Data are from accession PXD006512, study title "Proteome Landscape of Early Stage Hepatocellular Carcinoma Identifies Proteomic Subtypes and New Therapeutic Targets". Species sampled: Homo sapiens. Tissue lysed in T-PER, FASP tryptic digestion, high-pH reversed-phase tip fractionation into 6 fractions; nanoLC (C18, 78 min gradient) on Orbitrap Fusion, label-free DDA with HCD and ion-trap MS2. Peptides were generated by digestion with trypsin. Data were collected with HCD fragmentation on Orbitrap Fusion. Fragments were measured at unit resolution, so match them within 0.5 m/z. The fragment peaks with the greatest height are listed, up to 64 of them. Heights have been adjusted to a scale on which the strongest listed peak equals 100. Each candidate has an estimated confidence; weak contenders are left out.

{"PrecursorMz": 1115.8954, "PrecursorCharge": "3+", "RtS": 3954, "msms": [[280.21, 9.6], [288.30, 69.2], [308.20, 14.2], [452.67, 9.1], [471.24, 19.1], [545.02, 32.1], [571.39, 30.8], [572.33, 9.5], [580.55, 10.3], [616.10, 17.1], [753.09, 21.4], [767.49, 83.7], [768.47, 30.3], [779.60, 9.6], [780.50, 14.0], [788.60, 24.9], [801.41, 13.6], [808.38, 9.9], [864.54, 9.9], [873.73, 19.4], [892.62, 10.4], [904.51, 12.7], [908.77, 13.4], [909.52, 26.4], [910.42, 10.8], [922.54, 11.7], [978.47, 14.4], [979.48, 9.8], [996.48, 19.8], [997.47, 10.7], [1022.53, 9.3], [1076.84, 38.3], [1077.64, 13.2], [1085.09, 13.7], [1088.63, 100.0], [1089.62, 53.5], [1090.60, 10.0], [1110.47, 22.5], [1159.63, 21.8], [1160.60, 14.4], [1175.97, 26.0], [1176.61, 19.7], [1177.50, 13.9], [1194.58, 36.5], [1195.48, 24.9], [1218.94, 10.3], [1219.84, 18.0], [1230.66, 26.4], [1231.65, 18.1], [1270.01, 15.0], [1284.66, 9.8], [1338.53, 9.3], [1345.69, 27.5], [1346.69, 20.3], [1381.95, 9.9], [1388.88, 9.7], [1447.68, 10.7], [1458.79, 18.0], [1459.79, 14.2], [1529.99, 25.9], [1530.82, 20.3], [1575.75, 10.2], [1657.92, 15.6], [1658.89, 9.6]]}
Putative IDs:
#1 C[Carbamidomethyl]FYLSHTSPTPGVGALGAALDAAPSHPVPADLR [0.99]
Elemental formula: C149H229N41O45S | Calculated mass: 3344.6612 Da | Matched intensity: 83% | Backbone bonds with an ion: 20 of 32 | Protein: Long-chain fatty acid transport protein 5 (SLC27A5, Q9Y2P5) | Location: 249-281 | Species: Homo sapiens | Precursor neutral mass: 3344.664 Da | Order not shown by the fragments: C1-F2, S5-H6, T7-S8, P9-T10, P11-V13, P24-S25, P27-V28, P29-D31, L32-R33
Peak identities: {"280.21": "a2", "288.30": "y2", "308.20": "b2", "471.24": "b3", "545.02": "y10(2+)", "571.39": "y5", "572.33": "y5 M+1", "580.55": "y11(2+)", "616.10": "y12(2+)", "753.09": "b14(2+)", "767.49": "y7", "768.47": "y7 M+1", "788.60": "b15(2+)", "801.41": "y16(2+)", "808.38": "b6", "864.54": "b17-18(2+)", "873.73": "b17(2+)", "904.51": "y8", "978.47": "b8-18", "979.48": "b8-18 M+1", "996.48": "b8", "997.47": "b8 M+1", "1076.84": "y23(2+)", "1085.09": "b22-18(2+)", "1088.63": "y10", "1089.62": "y10 M+1", "1159.63": "y11", "1160.60": "y11 M+1", "1175.97": "y25(2+)", "1176.61": "b10-18", "1177.50": "b10-18 M+1", "1194.58": "b10", "1195.48": "b10 M+1", "1230.66": "y12", "1231.65": "y12 M+1", "1270.01": "y27(2+)", "1338.53": "y28(2+) or b27(2+)", "1345.69": "y13", "1346.69": "y13 M+1", "1381.95": "y29(2+)", "1447.68": "b13", "1458.79": "y14", "1459.79": "y14 M+1", "1529.99": "b31(2+) or y15", "1575.75": "b15", "1657.92": "y17", "1658.89": "y17 M+1"}